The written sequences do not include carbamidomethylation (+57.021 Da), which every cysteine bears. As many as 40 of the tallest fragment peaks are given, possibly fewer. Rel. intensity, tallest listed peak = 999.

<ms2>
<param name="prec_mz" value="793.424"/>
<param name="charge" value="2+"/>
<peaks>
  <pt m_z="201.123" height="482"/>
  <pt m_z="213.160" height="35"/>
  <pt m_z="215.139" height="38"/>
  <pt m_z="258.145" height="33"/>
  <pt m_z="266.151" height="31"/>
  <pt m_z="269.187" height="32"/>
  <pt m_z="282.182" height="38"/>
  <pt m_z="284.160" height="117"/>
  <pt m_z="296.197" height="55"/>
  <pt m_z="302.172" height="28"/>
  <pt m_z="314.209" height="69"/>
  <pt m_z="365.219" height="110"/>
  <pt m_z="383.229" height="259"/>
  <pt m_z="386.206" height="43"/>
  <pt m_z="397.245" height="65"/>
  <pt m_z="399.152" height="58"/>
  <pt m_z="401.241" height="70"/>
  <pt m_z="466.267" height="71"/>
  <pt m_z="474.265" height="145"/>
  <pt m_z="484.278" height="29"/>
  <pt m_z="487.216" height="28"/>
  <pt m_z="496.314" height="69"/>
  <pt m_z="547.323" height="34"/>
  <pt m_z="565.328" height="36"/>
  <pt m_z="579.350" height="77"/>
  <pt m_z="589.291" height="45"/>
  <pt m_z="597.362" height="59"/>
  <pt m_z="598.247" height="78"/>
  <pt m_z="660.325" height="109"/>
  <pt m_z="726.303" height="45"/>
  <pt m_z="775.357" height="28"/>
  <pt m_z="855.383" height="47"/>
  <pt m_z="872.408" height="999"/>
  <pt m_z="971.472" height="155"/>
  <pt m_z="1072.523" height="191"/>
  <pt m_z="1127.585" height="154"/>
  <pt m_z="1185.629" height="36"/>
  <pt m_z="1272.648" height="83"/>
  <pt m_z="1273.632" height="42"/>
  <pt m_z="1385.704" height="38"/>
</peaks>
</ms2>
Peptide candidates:
  TVISLTVPDADAQQK - 99%
Formula: C68H116N18O25; Calculated monoisotopic mass: 1584.8359 Da; Bonds covered: 10 of 14; From protein: Proline--tRNA ligase (proS, B1XP53); Measured neutral mass: 1584.833 Da; Stretches of unproven order: T1-V2, A12-K15
Fragment matches: 474.265 = y4, 589.291 = y5, 660.325 = y6, 775.357 = y7, 872.408 = y8, 971.472 = y9, 1072.523 = y10, 1185.629 = y11, 1272.648 = y12, 1385.704 = y13, 201.123 = b2, 314.209 = b3, 401.241 = b4, 258.145 = y2-NH3, 386.206 = y3-NH3, 855.383 = y8-NH3, 296.197 = b3-H2O, 383.229 = b4-H2O, 496.314 = b5-H2O, 597.362 = b6-H2O, 213.160 = int VI, 215.139 = int LT, 284.160 = int SLT-H2O, 302.172 = int SLT, 399.152 = int PDAD, 598.247 = int PDADAQ

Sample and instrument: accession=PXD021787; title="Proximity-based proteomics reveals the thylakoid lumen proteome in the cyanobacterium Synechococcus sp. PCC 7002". Species in the dataset: Synechococcus sp. and Picosynechococcus sp. PCC 7002. The protease here was trypsin. Mass spectrometer used: Q Exactive HF-X. The software merged each recognised isotope cluster into one peak at charge 1.